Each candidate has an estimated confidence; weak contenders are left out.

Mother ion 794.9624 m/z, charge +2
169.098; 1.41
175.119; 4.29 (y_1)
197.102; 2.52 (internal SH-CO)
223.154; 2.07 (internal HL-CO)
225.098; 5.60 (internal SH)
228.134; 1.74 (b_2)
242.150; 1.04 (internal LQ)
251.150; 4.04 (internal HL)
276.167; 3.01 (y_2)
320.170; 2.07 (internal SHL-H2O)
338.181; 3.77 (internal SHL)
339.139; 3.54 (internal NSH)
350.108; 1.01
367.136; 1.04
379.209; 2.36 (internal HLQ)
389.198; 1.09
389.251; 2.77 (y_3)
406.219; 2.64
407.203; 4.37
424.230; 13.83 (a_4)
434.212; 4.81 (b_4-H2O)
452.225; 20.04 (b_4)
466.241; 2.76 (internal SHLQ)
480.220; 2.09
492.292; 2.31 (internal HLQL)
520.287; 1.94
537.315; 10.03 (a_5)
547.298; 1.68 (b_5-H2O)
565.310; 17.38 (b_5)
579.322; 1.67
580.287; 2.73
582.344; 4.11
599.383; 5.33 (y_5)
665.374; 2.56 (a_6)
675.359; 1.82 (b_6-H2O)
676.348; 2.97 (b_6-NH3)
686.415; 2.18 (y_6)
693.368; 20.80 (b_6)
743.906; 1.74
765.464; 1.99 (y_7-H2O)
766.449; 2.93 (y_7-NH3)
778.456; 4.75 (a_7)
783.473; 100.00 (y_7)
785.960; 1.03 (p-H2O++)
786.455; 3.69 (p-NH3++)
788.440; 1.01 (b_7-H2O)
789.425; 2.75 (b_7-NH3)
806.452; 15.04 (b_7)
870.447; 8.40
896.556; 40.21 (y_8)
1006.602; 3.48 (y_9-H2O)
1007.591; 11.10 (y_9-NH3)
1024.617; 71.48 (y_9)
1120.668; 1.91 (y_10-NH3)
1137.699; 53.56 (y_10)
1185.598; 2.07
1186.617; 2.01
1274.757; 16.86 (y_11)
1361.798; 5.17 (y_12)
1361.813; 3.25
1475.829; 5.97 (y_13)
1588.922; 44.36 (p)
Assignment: INSHLQLPSPIITR, very high, 99%
Elemental formula: C71H121N21O20 | Share of listed intensity explained: 93% | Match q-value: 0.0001 | From protein: Cold shock domain-containing protein CG9705 (LOC113501984, A0A7E5WG70) | Residues: 16-29 | Protein's organism: Trichoplusia ni

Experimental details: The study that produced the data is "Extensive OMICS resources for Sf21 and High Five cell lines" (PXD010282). Organisms in this study: Spodoptera frugiperda and Trichoplusia ni. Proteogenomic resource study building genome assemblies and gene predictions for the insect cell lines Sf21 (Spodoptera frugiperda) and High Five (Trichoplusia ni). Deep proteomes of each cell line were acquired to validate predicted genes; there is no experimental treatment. Conditions of this sample: strain: High Five; material: cells; extract: tryptic peptides, high pH reversed-phase prefractionated; method: MaxQuant Andromeda peak list, HCD FTMS. Digestion protease: trypsin. Fragment m/z values are singly charged equivalents where a charge could be assigned, and as recorded otherwise.